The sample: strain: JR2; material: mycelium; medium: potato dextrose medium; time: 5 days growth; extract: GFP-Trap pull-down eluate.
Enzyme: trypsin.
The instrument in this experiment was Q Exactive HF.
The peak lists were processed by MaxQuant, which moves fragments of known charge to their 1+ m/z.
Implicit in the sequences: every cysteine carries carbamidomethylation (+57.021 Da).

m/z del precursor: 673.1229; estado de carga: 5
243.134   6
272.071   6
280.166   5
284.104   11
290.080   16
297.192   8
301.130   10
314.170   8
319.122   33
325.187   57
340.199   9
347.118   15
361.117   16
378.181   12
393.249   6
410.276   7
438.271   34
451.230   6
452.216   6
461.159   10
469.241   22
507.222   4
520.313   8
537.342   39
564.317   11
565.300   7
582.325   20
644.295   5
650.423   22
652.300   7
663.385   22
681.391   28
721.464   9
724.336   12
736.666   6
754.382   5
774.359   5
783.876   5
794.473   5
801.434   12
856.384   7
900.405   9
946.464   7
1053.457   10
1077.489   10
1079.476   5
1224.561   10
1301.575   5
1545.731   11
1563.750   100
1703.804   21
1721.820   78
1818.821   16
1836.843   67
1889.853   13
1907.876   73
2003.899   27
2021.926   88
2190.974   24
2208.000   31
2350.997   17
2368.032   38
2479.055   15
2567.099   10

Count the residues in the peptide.
29 residues long.

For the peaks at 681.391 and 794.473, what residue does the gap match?
The distance between the peaks is 113.082, which fits the residue mass of leucine or isoleucine (L/I), 113.084.

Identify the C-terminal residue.
It is lysine (K).

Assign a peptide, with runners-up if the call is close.
GSPNILVLAECWNADGTPNKFNYRHECAK (confident)

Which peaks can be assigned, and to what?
[(378.181, "y3 +CAK"), (507.222, "y4 +E"), (1077.489, "y8"), (1224.561, "y9 +F"), (1563.750, "y12 +PNK"), (1721.820, "y14 +GT"), (1836.843, "y15 +D"), (1907.876, "y16 +A"), (2021.926, "y17 +N"), (2208.000, "y18 +W"), (736.666, "y18+++"), (2368.032, "y19 +C"), (469.241, "b5"), (582.325, "b6 +L"), (681.391, "b7 +V"), (794.473, "b8 +L"), (1545.731, "y12-H2O"), (1703.804, "y14-H2O"), (1818.821, "y15-H2O"), (1889.853, "y16-H2O"), (2003.899, "y17-H2O"), (2190.974, "y18-NH3"), (2350.997, "y19-NH3"), (2479.055, "y20-H2O"), (451.230, "b5-H2O"), (452.216, "b5-NH3"), (564.317, "b6-H2O"), (565.300, "b6-NH3"), (663.385, "b7-H2O"), (272.071, "int EC-H2O"), (290.080, "int EC"), (301.130, "int WN"), (314.170, "int LAE"), (319.122, "int CW-CO"), (325.187, "int PNI"), (340.199, "int PNK"), (347.118, "int CW"), (361.117, "int AEC"), (438.271, "int PNIL"), (461.159, "int CWN"), (537.342, "int PNILV"), (650.423, "int PNILVL")]

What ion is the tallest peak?
Ion: y12. m/z: 1563.750. Corresponds to the last 12 residues (PNKFNYRHECAK), charge 1+.

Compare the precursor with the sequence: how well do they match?
theoretical_mz=673.1226; error=+0.4 ppm.

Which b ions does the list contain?
b5, b6, b7 and b8.

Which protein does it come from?
Glutamine synthetase (VDGE_30678, A0A444S248), residues 101 to 129 (shared; other genes: 1).